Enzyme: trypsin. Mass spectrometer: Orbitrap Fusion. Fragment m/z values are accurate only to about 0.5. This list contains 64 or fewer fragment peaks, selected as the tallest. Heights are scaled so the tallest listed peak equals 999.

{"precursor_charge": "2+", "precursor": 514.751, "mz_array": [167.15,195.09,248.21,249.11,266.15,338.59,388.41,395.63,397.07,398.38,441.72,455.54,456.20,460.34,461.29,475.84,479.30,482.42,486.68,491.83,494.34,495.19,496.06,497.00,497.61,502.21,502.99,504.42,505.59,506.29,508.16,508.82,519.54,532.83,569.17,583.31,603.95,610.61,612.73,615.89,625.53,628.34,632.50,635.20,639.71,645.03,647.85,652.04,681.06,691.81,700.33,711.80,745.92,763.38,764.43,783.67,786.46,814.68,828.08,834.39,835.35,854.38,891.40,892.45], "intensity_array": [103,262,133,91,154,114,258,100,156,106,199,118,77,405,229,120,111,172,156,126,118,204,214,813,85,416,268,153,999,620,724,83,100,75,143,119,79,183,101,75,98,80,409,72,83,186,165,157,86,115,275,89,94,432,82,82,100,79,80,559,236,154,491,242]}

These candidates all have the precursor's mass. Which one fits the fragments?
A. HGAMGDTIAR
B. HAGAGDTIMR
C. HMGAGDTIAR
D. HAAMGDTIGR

Option: A; peptide: HGAMGDTIAR. Series b and y, matched ions: 11 for A, 7 for B, 7 for C and 3 for D.

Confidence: 99%
Peak identities: 167.15 a2, 195.09 b2, 248.21 b3-H2O, 266.15 b3, 397.07 b4, 460.34 y4, 505.59 parent-H2O^2+, 569.17 b6, 632.50 y6, 763.38 y7, 764.43 y7 isotope, 834.39 y8, 835.35 y8 isotope, 854.38 b9, 891.40 y9, 892.45 y9 isotope